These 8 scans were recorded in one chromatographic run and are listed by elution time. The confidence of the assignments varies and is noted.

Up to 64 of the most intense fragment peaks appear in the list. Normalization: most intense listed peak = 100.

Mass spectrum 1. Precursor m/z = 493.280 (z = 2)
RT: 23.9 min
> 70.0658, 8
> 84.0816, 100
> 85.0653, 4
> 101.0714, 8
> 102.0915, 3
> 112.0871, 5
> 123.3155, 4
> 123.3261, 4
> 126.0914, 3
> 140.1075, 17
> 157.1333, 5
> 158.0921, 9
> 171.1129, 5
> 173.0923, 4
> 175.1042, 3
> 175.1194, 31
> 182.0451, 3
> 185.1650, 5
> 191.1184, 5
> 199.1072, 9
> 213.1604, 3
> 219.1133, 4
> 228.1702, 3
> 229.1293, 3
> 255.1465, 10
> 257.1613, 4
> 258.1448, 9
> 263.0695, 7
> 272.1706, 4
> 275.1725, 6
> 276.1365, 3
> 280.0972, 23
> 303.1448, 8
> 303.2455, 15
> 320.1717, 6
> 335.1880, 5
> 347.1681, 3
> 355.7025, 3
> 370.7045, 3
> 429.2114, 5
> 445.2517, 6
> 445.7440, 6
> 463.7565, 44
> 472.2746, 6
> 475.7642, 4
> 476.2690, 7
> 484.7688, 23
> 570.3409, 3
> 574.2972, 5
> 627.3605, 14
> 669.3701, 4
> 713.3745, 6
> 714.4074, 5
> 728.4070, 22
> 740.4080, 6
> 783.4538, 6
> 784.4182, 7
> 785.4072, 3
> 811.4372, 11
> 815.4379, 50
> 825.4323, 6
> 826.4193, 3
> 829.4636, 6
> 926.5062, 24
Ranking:
* K[Propionyl]AREQAAR	85%
* something else	15%
Marked peaks:
101.0714	imm. Q
112.0871	imm. R-NH3
157.1333	a1
158.0921	y1-NH3
175.1194	y1
228.1702	a2
229.1293	y2-NH3
335.1880	b5 2+
370.7045	b6 2+
445.2517	y4
484.7688	prec-NH3 2+
574.2972	y5
669.3701	b5
713.3745	y6-NH3
740.4080	b6
783.4538	a7
784.4182	y7-NH3
811.4372	b7

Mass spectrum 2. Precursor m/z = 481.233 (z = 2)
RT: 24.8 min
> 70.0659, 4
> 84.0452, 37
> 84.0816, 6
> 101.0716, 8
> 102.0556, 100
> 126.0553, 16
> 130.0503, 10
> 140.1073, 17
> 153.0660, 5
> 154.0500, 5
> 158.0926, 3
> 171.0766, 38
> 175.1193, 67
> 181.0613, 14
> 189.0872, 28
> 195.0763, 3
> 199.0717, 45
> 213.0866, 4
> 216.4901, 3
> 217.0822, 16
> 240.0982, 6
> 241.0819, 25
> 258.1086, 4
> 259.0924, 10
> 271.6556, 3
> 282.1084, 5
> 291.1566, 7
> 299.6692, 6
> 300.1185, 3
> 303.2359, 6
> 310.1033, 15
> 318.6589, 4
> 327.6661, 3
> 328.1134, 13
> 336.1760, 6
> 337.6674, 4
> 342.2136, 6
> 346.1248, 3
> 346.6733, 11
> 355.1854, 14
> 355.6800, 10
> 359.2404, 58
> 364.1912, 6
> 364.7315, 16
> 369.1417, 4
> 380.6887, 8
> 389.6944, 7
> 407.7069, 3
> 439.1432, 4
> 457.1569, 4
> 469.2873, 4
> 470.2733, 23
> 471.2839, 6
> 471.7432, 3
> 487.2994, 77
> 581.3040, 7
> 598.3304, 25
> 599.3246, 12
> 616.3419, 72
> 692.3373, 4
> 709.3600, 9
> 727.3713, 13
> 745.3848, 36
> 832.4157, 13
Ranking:
* ESEEQK[Propionyl]R	90%
Marked peaks:
84.0452	imm. E-H2O
101.0716	imm. Q
102.0556	a1
158.0926	y1-NH3
175.1193	y1
189.0872	a2
199.0717	b2-H2O
217.0822	b2
240.0982	int. EQ-H2O
241.0819	int. EE-H2O
258.1086	int. EQ
259.0924	int. EE
299.6692	y4-H2O 2+
328.1134	b3-H2O
342.2136	y2-NH3
346.1248	b3
359.2404	y2
364.1912	y5-H2O 2+
407.7069	y6-H2O 2+
457.1569	b4-H2O
469.2873	y3-H2O
470.2733	y3-NH3
487.2994	y3
598.3304	y4-H2O
616.3419	y4
727.3713	y5-H2O
745.3848	y5
832.4157	y6

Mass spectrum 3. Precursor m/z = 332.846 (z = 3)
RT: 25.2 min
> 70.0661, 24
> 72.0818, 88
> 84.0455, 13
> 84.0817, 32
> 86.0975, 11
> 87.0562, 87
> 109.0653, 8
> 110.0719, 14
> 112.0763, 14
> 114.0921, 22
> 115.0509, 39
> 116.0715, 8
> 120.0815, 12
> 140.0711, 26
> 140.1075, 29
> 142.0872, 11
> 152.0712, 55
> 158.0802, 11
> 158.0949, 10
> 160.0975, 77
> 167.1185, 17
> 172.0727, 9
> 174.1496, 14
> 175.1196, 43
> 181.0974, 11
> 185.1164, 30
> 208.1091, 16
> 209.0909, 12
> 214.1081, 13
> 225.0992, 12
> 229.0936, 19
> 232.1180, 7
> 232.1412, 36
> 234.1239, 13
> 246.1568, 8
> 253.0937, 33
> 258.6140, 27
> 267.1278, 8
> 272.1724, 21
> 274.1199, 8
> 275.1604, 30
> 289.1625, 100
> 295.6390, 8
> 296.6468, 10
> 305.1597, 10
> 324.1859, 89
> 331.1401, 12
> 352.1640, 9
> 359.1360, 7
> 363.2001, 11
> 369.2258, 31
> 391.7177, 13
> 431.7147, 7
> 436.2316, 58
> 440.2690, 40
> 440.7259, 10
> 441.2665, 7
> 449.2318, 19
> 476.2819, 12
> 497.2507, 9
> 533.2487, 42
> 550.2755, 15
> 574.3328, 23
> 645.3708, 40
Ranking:
* VDHAGK[Propionyl]SAR	70%
* something else	30%
Marked peaks:
72.0818	imm. V
110.0719	imm. H
158.0949	y1-NH3
175.1196	y1
246.1568	y2
352.1640	b3
391.7177	y7 2+
449.2318	y8 2+
574.3328	y5
645.3708	y6

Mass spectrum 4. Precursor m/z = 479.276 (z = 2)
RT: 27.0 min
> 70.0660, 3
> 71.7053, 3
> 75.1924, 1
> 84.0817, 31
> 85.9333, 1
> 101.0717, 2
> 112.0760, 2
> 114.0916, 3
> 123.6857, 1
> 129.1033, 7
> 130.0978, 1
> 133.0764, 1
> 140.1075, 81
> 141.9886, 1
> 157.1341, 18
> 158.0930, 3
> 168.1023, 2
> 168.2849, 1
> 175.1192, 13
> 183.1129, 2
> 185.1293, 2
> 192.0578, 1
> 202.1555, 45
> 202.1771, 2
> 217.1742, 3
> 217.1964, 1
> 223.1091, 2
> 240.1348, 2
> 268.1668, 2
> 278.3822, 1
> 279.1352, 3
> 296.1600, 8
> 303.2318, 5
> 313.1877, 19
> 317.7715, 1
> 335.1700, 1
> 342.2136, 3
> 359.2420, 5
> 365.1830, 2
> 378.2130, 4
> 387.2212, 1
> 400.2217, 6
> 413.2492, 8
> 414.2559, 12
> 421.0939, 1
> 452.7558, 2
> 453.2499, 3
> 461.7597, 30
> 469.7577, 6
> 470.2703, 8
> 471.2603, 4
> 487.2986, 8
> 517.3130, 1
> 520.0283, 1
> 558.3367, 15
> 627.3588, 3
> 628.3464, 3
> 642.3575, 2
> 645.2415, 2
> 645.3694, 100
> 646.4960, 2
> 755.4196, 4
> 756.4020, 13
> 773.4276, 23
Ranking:
* K[Propionyl]QSAQK[Propionyl]R	65%
* [Propionyl]-KQSAQK[Propionyl]R	25%
Marked peaks under the best match:
101.0717	imm. Q
157.1341	a1
158.0930	y1-NH3
175.1192	y1
296.1600	b2-NH3
313.1877	b2
342.2136	y2-NH3
359.2420	y2
378.2130	y6-H2O 2+
387.2212	y6 2+
400.2217	b3
453.2499	b4-H2O
470.2703	prec-H2O 2+
471.2603	b4
487.2986	y3
558.3367	y4
627.3588	y5-H2O
628.3464	y5-NH3
645.3694	y5
755.4196	y6-H2O
756.4020	y6-NH3
773.4276	y6

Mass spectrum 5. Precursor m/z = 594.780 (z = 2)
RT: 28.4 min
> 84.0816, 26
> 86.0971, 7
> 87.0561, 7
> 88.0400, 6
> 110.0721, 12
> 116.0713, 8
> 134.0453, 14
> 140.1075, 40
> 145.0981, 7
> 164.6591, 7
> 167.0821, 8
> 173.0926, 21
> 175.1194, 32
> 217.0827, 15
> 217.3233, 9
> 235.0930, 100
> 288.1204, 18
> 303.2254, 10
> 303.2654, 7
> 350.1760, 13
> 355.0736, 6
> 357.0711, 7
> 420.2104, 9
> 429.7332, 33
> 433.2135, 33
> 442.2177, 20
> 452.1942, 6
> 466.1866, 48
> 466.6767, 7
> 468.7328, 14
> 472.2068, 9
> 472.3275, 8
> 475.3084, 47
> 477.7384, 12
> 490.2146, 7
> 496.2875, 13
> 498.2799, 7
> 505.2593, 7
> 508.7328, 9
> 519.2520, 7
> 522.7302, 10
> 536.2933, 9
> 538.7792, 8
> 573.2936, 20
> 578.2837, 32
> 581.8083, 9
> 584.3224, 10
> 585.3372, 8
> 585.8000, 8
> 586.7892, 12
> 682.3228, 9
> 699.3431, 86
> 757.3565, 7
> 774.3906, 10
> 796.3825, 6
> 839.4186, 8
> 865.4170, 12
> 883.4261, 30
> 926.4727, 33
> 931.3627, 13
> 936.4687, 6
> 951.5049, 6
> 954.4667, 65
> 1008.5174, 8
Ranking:
* NK[Propionyl]REDPSATD	85%
* something else	15%
Marked peaks:
87.0561	a1
88.0400	imm. D
134.0453	y1
145.0981	int. AT-CO
173.0926	int. AT
217.0827	y2-H2O
235.0930	y2
288.1204	y3-H2O
350.1760	b5 2+
433.2135	b7-H2O 2+
442.2177	b7 2+
468.7328	b8-H2O 2+
472.2068	y5-H2O
477.7384	b8 2+
490.2146	y5
519.2520	b9-H2O 2+
584.3224	b4
682.3228	b5-NH3
699.3431	b5
865.4170	b7-H2O
883.4261	b7
926.4727	a8
954.4667	b8

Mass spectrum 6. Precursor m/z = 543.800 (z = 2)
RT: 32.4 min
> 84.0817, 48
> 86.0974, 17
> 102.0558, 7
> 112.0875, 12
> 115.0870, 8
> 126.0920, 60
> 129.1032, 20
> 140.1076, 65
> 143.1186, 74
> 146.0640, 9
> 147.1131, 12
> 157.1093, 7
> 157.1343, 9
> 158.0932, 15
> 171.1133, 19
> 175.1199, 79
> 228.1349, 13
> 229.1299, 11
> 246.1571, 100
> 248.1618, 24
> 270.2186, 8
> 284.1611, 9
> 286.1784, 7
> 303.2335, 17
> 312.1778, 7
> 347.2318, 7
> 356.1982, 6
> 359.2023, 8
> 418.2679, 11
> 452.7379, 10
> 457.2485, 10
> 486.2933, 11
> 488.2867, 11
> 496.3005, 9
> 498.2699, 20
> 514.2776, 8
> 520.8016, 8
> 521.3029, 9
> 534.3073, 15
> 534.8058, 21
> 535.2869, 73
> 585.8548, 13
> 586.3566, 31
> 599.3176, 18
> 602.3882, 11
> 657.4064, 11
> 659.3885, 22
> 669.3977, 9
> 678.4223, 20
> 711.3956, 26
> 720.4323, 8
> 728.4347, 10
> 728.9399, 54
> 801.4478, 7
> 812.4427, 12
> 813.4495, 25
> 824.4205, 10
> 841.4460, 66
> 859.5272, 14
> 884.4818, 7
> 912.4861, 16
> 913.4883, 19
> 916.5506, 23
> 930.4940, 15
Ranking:
* REK[Propionyl]ELEAR	90%
Marked peaks:
86.0974	imm. L/I
102.0558	imm. E
112.0875	imm. R-NH3
157.1093	y1-H2O
158.0932	y1-NH3
175.1199	y1
229.1299	y2-NH3
246.1571	y2
488.2867	y4
535.2869	prec-NH3 2+
599.3176	b4
801.4478	y6
813.4495	a6
824.4205	b6-NH3
841.4460	b6
912.4861	b7
930.4940	y7

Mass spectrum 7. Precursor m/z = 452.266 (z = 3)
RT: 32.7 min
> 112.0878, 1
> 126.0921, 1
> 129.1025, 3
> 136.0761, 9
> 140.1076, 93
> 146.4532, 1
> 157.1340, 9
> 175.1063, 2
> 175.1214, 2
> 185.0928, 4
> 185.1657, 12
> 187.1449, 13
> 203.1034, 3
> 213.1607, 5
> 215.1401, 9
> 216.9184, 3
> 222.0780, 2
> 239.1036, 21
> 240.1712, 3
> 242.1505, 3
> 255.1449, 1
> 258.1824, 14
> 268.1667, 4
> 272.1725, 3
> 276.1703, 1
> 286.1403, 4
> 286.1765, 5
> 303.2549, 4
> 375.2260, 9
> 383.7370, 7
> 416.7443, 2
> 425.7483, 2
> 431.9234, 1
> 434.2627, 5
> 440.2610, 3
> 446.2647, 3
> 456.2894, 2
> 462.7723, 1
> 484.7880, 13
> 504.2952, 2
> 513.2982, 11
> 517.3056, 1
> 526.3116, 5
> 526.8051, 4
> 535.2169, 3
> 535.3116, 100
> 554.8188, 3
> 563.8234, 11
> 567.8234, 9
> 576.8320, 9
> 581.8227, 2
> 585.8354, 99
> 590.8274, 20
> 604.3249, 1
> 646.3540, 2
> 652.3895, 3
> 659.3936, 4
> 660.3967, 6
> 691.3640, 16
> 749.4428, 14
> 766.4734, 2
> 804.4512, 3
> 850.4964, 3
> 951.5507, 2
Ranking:
* K[Propionyl]TTTTPGRK[Propionyl]PR	85%
* something else	15%
Marked peaks:
112.0878	imm. R-NH3
157.1340	a1
175.1063	int. TT-CO
175.1214	y1
185.0928	int. TT-H2O
203.1034	int. TT
255.1449	y2-NH3
258.1824	a2
268.1667	b2-H2O
272.1725	y2
286.1765	b2
375.2260	y6-NH3 2+
383.7370	y6 2+
425.7483	y7-NH3 2+
434.2627	y7 2+
446.2647	prec-H2O 3+
456.2894	y3
484.7880	y8 2+
526.3116	y9-H2O 2+
526.8051	y9-NH3 2+
535.3116	y9 2+
576.8320	y10-H2O 2+
585.8354	y10 2+
652.3895	y5-NH3
749.4428	y6-NH3
766.4734	y6
850.4964	y7-NH3
951.5507	y8-NH3

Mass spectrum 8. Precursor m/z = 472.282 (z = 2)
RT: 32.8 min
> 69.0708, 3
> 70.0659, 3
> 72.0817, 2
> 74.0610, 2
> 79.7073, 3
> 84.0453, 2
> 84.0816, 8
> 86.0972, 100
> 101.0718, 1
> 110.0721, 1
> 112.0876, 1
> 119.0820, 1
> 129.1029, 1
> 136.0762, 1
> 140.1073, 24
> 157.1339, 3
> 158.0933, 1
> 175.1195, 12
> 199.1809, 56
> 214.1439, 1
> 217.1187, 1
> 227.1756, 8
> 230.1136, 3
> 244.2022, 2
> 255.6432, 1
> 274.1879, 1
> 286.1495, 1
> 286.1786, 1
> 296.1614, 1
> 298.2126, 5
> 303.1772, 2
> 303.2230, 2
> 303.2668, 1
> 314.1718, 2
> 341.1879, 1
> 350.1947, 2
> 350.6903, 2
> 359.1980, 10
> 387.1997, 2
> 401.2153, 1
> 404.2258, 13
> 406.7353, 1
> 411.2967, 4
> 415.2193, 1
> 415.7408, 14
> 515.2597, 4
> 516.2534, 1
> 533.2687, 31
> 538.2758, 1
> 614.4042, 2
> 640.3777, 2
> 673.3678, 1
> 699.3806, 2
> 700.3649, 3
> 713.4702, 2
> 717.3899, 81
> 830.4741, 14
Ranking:
* IIK[Propionyl]ETQR	90%
Marked peaks:
74.0610	imm. T
84.0453	imm. E-H2O
86.0972	imm. L/I
101.0718	imm. Q
112.0876	imm. R-NH3
158.0933	y1-NH3
175.1195	y1
199.1809	a2
227.1756	b2
230.1136	int. TQ
286.1495	y2-NH3
286.1786	int. K[Propionyl]E-CO
296.1614	int. K[Propionyl]E-H2O
298.2126	int. IK[Propionyl]
303.1772	y2
314.1718	int. K[Propionyl]E
350.1947	y5-H2O 2+
359.1980	y5 2+
387.1997	y3-NH3
404.2258	y3
406.7353	y6-H2O 2+
411.2967	b3
415.2193	int. K[Propionyl]ET
415.7408	y6 2+
515.2597	y4-H2O
533.2687	y4
699.3806	y5-H2O
700.3649	y5-NH3
717.3899	y5
830.4741	y6

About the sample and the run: Taxon: Homo sapiens. Total extracts run on SDS-PAGE; histone and SNAP-H3.3 bands excised, propionylated, trypsin digested, C8 StageTip cleaned; C18 nanoLC 50-min gradient, Q Exactive HF DDA top10. Conditions of this sample: strain: U2OS; material: cells (histone gel bands from total extract). The digesting enzyme was trypsin. Spectra from Q Exactive HF, fragmentation method HCD.